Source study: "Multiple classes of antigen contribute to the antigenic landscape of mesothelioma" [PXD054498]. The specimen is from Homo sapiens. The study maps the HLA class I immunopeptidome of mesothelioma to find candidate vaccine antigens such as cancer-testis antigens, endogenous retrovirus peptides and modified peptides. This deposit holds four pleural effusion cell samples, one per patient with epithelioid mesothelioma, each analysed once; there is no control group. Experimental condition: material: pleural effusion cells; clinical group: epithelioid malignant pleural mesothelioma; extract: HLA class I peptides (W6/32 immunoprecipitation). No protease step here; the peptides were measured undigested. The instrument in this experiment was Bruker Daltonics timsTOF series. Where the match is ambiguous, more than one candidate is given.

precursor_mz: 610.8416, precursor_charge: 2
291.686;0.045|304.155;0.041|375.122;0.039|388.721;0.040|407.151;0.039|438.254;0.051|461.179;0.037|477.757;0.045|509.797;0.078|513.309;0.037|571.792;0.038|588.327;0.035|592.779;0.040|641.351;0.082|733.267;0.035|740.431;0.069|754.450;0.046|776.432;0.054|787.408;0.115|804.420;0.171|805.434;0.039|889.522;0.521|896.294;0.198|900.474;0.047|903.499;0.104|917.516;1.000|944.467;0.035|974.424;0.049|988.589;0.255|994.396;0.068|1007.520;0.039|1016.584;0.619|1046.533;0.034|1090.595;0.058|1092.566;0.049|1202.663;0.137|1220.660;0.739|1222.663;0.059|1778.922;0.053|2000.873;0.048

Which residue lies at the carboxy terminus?
Tryptophan (W).

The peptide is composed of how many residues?
It contains 9 residues.

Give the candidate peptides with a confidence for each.
KIRDQYLVW
Confidence: confident

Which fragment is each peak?
- y2+, 304.155
- y8+, 1092.566
- b4+, 513.309
- b5+, 641.351
- b6+, 804.420
- b7+, 917.516
- b8+, 1016.584
- b6-NH3+, 787.408
- b7-NH3+, 900.474
- a6+, 776.432
- a7+, 889.522
- a8+, 988.589
- precursor+, 1220.660
- int. DQY, 407.151
- b6+ M+1, 805.434

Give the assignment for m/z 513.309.
The ion b4+ gives the peak at m/z 513.309; it corresponds to the first 4 residues (KIRD), charge 1+.

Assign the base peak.
The peak at m/z 917.516 is assigned to b7+, which represents the first 7 residues (KIRDQYL), charge 1+.

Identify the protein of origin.
Phosphatidylinositol 3-kinase regulatory subunit beta (PIK3R2, O00459), residues 572 to 580.